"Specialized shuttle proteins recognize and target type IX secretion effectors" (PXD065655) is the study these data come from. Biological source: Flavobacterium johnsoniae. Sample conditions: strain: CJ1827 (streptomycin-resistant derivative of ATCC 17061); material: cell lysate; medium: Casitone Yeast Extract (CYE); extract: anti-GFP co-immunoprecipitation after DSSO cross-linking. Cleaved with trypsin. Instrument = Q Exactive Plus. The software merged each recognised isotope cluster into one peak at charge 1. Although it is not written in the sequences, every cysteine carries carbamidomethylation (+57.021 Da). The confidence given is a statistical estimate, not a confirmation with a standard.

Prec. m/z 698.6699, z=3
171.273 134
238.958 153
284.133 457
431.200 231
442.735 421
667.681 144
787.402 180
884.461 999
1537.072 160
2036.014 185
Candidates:
* TGTVSFSGYYFPAVSVFHQ (0.60)
* anything else (0.40)
Peaks accounted for:
* 284.133 = y2
* 431.200 = y3
* 787.402 = y7
* 884.461 = y8
* 442.735 = y8(2+)